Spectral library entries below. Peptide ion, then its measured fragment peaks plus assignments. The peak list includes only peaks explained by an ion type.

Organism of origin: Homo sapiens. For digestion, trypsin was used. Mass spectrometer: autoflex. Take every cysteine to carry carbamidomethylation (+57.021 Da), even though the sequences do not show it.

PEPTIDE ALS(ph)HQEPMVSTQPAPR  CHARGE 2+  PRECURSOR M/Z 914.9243
<peaks>
391.2076 / 7 <b4-H3PO4>
423.2277 / 2 <y4-NH3>
433.1218 / 2 <int. S(ph)HQ>
440.2578 / 14 <y4>
519.2654 / 15 <b5-H3PO4>
568.3177 / 4 <y5>
589.2458 / 2 <a5>
617.2417 / 5 <b5>
648.3071 / 27 <b6-H3PO4>
669.3602 / 6 <y6>
730.3456 / 2 <b14-H3PO4^2+>
739.3593 / 13 <y13^2+>
746.2823 / 11 <b6>
756.3975 / 20 <y7>
773.8727 / 24 <y14-H3PO4^2+>
822.8610 / 4 <y14^2+>
855.4692 / 5 <y8>
865.9329 / 84 <precursor-H3PO4^2+>
866.4330 / 100 <precursor-H3PO4^2+ iso1>
906.4125 / 2 <precursor-NH3^2+>
975.4751 / 2 <b9-H3PO4>
986.4964 / 2 <y9>
1083.5560 / 31 <y10>
1212.5986 / 9 <y11>
1340.6562 / 4 <y12>
</peaks>
Chance of being right: 99%